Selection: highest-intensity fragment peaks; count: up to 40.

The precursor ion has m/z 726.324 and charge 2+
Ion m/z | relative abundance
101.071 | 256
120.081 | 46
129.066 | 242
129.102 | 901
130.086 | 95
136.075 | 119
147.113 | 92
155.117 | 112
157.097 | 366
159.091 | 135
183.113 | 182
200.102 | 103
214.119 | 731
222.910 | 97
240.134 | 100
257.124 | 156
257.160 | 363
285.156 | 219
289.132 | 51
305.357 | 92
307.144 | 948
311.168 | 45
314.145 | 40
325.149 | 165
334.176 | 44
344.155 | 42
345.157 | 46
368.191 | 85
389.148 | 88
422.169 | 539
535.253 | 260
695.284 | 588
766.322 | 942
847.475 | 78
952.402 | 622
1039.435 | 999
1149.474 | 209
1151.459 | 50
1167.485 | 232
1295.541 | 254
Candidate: GVGAQSWAC(+57.02)LDC(+57.02)K
Confidence: near certain, 99%
Alternative assignments: nothing close
Modifications: carbamidomethylation on C9 and carbamidomethylation on C12; Monoisotopic mass: 1450.6333 Da; Share of listed intensity explained: 88%; Measured neutral mass: 1450.633 Da; Cleavage: one end was not made by the enzyme; Order not fixed by the main ion series: G1-V2
Peak assignments:
y1: 147.11
y2: 307.14
y3: 422.17
y4: 535.25
y5: 695.28
y6: 766.32
y7: 952.40
y8: 1039.44
y9: 1167.49
y11: 1295.54
b2: 157.10
b3: 214.12
b4: 285.16
y1-NH3: 130.09
y2-H2O: 289.13
y9-H2O: 1149.47
a2: 129.10
a4: 257.16
int GA: 129.07
int AQ: 200.10
int GAQ: 257.12
int GAQS: 344.16
int SWA: 345.16
int C(+57.02)LD: 389.15
immonium Q: 101.07
immonium W: 159.09

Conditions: The sample derives from Verticillium dahliae JR2. The study tests whether the clock proteins Frq and Frh of the plant pathogenic fungus Verticillium dahliae form a complex, and whether this depends on arginine 806 of Frh. GFP pull-downs from strains expressing Frh-GFP or Frh(R806H)-GFP were compared with a wild-type control carrying free GFP, in three biological replicates. Conditions of this sample: strain: JR2; material: mycelium; medium: simulated xylem medium; time: 2 days; extract: GFP pull-down eluate. For digestion, trypsin was used. Instrument | Q Exactive HF. The peak lists were processed by MaxQuant, which moves fragments of known charge to their 1+ m/z.